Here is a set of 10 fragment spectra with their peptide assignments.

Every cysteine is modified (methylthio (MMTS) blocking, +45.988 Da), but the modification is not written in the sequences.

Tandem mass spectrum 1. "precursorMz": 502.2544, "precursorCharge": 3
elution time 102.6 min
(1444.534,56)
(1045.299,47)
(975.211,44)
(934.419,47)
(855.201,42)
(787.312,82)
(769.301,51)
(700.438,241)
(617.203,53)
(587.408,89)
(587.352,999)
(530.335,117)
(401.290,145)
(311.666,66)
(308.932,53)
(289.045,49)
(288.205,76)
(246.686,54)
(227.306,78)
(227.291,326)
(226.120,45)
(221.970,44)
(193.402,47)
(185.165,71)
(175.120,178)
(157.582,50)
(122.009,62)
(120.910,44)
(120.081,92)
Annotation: {"y1": 175.120, "y2": 288.205, "y3": 401.290, "y4": 530.335, "y5": 587.352, "y6": 700.438, "b8-H2O": 787.312, "int(GPA)": 226.120}
Interpretation: LGPASECTLGELLR, probability 0.90
Mods: only the fixed ones
Theoretical neutral mass: 1503.7425 Da
Mass error: -0.8 ppm
Residues the ladder does not order: L1-T8

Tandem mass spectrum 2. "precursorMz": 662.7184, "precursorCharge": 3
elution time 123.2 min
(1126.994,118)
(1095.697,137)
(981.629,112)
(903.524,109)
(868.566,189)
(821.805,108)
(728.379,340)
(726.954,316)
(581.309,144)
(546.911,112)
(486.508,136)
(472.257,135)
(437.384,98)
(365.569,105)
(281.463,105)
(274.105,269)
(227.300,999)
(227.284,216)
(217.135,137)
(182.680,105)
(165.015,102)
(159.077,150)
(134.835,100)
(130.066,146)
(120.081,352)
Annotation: {"y7": 868.566, "y9": 1095.697, "y12++": 726.954, "b2": 159.077, "b3": 274.105, "int(PFIN)": 472.257, "immonium F": 120.081}
Interpretation: TGDFIPFINILELRPLK, probability 0.90
Mods: none
Theoretical neutral mass: 1985.1350 Da
Mass error: -0.8 ppm
Residues the ladder does not order: T1-G2, F4-I5, P6-I8, N9-I10, L11-K17

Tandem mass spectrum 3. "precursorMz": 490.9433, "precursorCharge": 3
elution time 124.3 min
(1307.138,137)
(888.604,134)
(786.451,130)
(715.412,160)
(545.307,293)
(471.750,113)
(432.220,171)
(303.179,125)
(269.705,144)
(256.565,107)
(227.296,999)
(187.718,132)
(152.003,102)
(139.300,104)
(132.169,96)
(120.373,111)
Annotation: {"y2": 303.179, "y3": 432.220, "y4": 545.307, "y6": 715.412, "y7": 786.451}
Interpretation: LSLEELAGLLEQR, probability 0.90
Mods: none
Theoretical neutral mass: 1469.8090 Da
Mass error: -0.6 ppm
Residues the ladder does not order: L1-L6, G8-L9, Q12-R13

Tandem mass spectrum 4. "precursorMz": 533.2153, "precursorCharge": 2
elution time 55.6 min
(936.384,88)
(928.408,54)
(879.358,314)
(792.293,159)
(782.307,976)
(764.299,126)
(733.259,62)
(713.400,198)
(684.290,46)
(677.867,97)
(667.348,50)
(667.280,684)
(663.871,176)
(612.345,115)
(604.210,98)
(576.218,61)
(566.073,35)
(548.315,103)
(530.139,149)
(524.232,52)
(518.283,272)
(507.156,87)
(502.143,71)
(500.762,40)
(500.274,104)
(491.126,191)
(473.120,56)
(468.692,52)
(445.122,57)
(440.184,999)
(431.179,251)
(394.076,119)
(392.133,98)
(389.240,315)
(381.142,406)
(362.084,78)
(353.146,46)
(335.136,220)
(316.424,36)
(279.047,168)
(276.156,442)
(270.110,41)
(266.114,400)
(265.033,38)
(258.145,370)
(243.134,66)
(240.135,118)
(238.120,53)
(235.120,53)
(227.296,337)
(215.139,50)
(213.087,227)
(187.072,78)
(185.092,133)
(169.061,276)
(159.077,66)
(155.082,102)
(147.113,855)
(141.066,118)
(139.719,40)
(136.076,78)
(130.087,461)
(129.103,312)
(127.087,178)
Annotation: {"y1": 147.113, "y2": 276.156, "y3": 389.240, "y4": 518.283, "y5": 667.280, "y6": 782.307, "y7": 879.358, "y7++": 440.184, "y8": 936.384, "y8++": 468.692, "b2": 187.072, "y1-H2O": 129.103, "y1-NH3": 130.087, "y2-H2O": 258.145, "y4-H2O": 500.274, "y6-H2O": 764.299, "y7-H2O++": 431.179, "b2-H2O": 169.061, "b3-H2O": 266.114, "b4-H2O": 381.142, "b5-H2O": 530.139, "a2": 159.077, "int(GP-CO)": 127.087, "int(GP)": 155.082, "int(PD-CO)": 185.092, "int(PD)": 213.087, "int(EL-CO)": 215.139, "int(EL)": 243.134, "int(DC)": 265.033, "int(GPD)": 270.110, "int(CE)": 279.047, "int(PDC)": 362.084, "int(CEL)": 392.133, "int(DCE)": 394.076, "int(PDCE)": 491.126, "int(DCEL)": 507.156, "int(PDCEL)": 604.210, "int(PDCELE)": 733.259}
Interpretation: EGPDCELEK, probability 0.99
Mods: only the fixed ones
Theoretical neutral mass: 1064.4154 Da
Mass error: +0.6 ppm
Residues the ladder does not order: none

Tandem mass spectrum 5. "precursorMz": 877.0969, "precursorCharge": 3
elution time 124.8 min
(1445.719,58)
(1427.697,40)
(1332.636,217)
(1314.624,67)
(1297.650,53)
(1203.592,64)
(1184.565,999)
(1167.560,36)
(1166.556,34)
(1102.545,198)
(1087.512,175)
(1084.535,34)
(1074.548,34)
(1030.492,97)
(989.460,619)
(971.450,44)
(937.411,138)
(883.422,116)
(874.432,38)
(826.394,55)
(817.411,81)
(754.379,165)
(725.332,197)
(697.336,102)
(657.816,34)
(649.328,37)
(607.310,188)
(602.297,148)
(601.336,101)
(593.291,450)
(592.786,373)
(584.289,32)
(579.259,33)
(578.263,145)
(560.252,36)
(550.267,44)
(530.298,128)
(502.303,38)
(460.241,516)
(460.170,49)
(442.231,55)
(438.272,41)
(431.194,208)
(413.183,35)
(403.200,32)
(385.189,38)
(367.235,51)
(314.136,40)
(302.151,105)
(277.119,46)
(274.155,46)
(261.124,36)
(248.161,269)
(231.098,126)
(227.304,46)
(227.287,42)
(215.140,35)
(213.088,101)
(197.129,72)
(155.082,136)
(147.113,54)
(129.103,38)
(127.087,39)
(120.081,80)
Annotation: {"y1": 147.113, "y2": 248.161, "y4": 460.241, "y5": 607.310, "y6": 754.379, "y7": 883.422, "y8": 1030.492, "y9": 1087.512, "y10": 1184.565, "y10++": 592.786, "y11": 1297.650, "y11++": 649.328, "b2": 261.124, "b5": 530.298, "b6": 601.336, "b8": 817.411, "b9": 874.432, "b10": 989.460, "b11": 1102.545, "b12": 1203.592, "b13": 1332.636, "b14": 1445.719, "y1-H2O": 129.103, "y4-H2O": 442.231, "y10-H2O": 1166.556, "b11-H2O": 1084.535, "b13-H2O": 1314.624, "b14-H2O": 1427.697, "a5": 502.303, "a11": 1074.548, "int(PG-CO)": 127.087, "int(PG)": 155.082, "int(IT-H2O)": 197.129, "int(PD)": 213.088, "int(IT)": 215.140, "int(TE)": 231.098, "int(FE)": 277.119, "int(PGF)": 302.151, "int(PDT)": 314.136, "int(PIGV)": 367.235, "int(PGFE)": 431.194, "int(PIGVA)": 438.272, "int(PGFEF)": 578.263, "int(PGFEFF)": 725.332, "immonium F": 120.081, "y10++ 13C": 593.291, "y10-H2O 13C": 1167.560}
Interpretation: YPIGVASEGDITELPGFEFFPDTK, probability 0.98
Mods: none
Theoretical neutral mass: 2628.2636 Da
Mass error: +2.0 ppm
Residues the ladder does not order: Y1-P2, I3-V5, S7-E8, P21-D22

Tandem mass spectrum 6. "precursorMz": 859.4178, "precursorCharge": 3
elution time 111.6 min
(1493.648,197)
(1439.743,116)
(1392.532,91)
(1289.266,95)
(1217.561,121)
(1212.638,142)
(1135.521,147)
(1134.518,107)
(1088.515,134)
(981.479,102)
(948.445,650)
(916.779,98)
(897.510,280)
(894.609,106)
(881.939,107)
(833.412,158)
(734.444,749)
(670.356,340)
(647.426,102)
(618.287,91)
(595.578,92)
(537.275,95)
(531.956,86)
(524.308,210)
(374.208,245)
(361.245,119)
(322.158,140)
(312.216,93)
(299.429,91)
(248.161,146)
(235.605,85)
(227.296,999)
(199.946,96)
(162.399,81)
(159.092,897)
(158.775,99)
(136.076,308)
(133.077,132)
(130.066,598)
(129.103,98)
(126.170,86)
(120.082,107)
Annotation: {"y2": 248.161, "y3": 361.245, "y4": 524.308, "y6": 734.444, "y7": 897.510, "y9": 1212.638, "b6": 670.356, "b7": 833.412, "b8": 948.445, "b9": 1134.518, "b10++": 618.287, "b12": 1493.648, "y1-H2O": 129.103, "b10-H2O": 1217.561, "int(YPL)": 374.208, "int(YPLY)": 537.275, "immonium Y": 136.076, "immonium W": 159.092, "b9 13C": 1135.521}
Interpretation: RVEVADYDWTEEWYPLYLTK, probability 0.99
Mods: none
Theoretical neutral mass: 2575.2271 Da
Mass error: +1.7 ppm
Residues the ladder does not order: R1-D6, P15-L16, T19-K20

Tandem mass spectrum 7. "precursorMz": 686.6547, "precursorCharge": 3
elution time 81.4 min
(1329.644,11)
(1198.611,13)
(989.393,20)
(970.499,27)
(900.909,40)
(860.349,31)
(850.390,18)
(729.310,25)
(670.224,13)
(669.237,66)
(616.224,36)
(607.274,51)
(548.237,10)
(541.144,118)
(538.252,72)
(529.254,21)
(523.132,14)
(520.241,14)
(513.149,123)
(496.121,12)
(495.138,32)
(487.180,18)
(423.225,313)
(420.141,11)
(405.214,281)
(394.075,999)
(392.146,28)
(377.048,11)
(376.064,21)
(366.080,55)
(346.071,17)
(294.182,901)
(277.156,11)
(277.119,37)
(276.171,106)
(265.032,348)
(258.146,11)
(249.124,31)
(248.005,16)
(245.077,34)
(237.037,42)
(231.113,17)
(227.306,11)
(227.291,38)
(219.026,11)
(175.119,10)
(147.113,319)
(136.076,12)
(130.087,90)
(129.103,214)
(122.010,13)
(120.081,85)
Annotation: {"y1": 175.119, "y3": 487.180, "y4": 616.224, "y5": 729.310, "y6": 860.349, "y7": 989.393, "y13++": 850.390, "y14++": 900.909, "b3": 258.146, "b9": 970.499, "b11": 1198.611, "b12": 1329.644, "immonium Y": 136.076}
Interpretation: SGLTQRPTEVEMIEYCR, probability 0.90
Mods: only the fixed ones
Theoretical neutral mass: 2056.9380 Da
Mass error: +2.1 ppm
Residues the ladder does not order: S1-L3, Q5-E9, Y15-C16

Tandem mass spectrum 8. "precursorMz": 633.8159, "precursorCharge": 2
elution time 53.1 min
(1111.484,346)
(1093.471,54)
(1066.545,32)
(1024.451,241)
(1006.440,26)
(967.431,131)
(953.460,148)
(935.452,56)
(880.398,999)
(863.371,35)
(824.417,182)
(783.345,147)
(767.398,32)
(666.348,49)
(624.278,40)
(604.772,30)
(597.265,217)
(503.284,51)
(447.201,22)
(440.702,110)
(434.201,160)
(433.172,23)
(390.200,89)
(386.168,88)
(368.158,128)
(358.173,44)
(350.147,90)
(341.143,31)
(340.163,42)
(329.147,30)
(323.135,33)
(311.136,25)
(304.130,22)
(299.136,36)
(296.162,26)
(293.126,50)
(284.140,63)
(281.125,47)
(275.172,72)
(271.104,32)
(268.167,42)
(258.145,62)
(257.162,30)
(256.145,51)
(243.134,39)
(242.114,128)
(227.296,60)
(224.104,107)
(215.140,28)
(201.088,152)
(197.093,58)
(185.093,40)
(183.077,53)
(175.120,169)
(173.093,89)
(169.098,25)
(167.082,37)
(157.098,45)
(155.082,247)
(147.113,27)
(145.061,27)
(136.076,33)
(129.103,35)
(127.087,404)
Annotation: {"y1": 147.113, "y2": 275.172, "y3": 390.200, "y4": 503.284, "y5": 666.348, "y6": 767.398, "y7": 824.417, "y8": 953.460, "y9": 1066.545, "b2": 201.088, "y1-H2O": 129.103, "y2-H2O": 257.162, "y2-NH3": 258.145, "y8-H2O": 935.452, "b2-H2O": 183.077, "b3-H2O": 296.162, "a2": 173.093, "immonium Y": 136.076}
Interpretation: EAIEGTYIDQK, probability 0.99
Mods: none
Theoretical neutral mass: 1265.6139 Da
Mass error: +2.6 ppm
Taxon: Arabidopsis thaliana
Residues the ladder does not order: E1-A2

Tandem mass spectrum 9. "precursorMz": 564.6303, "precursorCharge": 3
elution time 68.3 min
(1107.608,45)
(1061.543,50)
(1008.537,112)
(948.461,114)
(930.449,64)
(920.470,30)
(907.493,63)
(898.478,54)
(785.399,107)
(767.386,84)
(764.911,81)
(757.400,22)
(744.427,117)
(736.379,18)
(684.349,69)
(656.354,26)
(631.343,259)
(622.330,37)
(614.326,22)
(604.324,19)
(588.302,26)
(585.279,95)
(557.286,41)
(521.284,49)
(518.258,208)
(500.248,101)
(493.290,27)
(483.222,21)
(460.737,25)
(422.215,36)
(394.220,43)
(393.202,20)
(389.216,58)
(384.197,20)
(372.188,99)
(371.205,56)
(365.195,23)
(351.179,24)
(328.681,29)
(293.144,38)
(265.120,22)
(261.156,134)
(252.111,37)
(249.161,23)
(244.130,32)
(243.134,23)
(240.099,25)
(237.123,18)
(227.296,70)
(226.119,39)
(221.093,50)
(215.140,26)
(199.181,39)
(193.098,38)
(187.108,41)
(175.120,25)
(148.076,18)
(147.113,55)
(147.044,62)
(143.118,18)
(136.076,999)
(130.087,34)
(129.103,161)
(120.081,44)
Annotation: {"y1": 147.113, "y2": 261.156, "y3": 389.216, "y4": 518.258, "y5": 631.343, "y6": 744.427, "y7": 907.493, "y8": 1008.537, "y9": 1107.608, "y13++": 764.911, "b2": 221.093, "b5": 585.279, "b5++": 293.144, "b6": 684.349, "b7": 785.399, "b7++": 393.202, "b8": 948.461, "b9": 1061.543, "y1-H2O": 129.103, "y1-NH3": 130.087, "y2-NH3": 244.130, "y3-H2O": 371.205, "y3-NH3": 372.188, "y4-H2O": 500.248, "b7-H2O": 767.386, "b7-H2O++": 384.197, "b8-H2O": 930.449, "a2": 193.098, "a5": 557.286, "a6": 656.354, "a7": 757.400, "a8": 920.470, "int(IE-CO)": 215.140, "int(TY-CO)": 237.123, "int(IE)": 243.134, "int(NH)": 252.111, "int(TY)": 265.120, "int(NHV)": 351.179, "int(LNH)": 365.195, "int(GLNH)": 422.215, "immonium Y": 136.076}
Interpretation: YGLNHVTYLIEQNK, probability 0.99
Mods: none
Theoretical neutral mass: 1690.8679 Da
Mass error: +0.7 ppm
Residues the ladder does not order: L3-H5

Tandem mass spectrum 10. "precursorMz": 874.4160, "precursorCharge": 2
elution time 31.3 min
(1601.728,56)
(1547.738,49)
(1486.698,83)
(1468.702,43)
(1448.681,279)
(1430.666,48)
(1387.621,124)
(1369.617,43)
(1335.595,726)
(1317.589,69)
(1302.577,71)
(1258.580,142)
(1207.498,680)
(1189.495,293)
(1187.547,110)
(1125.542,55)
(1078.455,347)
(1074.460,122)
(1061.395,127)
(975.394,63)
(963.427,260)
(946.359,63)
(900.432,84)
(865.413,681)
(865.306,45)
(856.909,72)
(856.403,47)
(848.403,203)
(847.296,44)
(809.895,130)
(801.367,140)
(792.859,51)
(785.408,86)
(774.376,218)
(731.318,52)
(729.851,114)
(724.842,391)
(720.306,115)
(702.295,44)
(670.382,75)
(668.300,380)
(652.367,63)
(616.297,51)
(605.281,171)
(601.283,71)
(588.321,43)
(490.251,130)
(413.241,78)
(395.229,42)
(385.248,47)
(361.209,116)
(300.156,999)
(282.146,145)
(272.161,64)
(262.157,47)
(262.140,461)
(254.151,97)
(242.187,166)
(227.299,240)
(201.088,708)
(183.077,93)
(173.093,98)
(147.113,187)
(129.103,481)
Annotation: {"y1": 147.113, "y2": 262.140, "y3": 361.209, "y4": 490.251, "y5": 605.281, "y6": 720.306, "y7": 848.403, "y8": 963.427, "y9": 1078.455, "y10": 1207.498, "y11": 1335.595, "y11++": 668.300, "y12": 1448.681, "y12++": 724.842, "y13": 1547.738, "y13++": 774.376, "y14++": 809.895, "b2": 201.088, "b3": 300.156, "b4": 413.241, "b6": 670.382, "b7": 785.408, "b8": 900.432, "b11": 1258.580, "b12": 1387.621, "b13": 1486.698, "b14": 1601.728, "b14++": 801.367, "y1-H2O": 129.103, "y6-H2O": 702.295, "y10-H2O": 1189.495, "y11-H2O": 1317.589, "y12-H2O": 1430.666, "b2-H2O": 183.077, "b3-H2O": 282.146, "b4-H2O": 395.229, "b6-H2O": 652.367, "b10-H2O": 1125.542, "b12-H2O": 1369.617, "a2": 173.093, "a3": 272.161, "a4": 385.248, "prec-H2O++": 865.413, "int(IK)": 242.187}
Interpretation: EAVIKEDDKDDEVDK, probability 0.99
Mods: none
Theoretical neutral mass: 1746.8160 Da
Mass error: +0.9 ppm
Residues the ladder does not order: none

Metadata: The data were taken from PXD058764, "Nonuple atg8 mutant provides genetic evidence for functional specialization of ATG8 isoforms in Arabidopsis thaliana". Sample: Arabidopsis thaliana. The sample: strain: Col-0; material: seedlings, 7-day-old; extract: streptavidin pull-down of biotinylated proteins, on-bead trypsin digest. Peptides were produced with trypsin as the protease. The mass spectrometer used was Orbitrap Exploris 480, with HCD as the fragmentation method.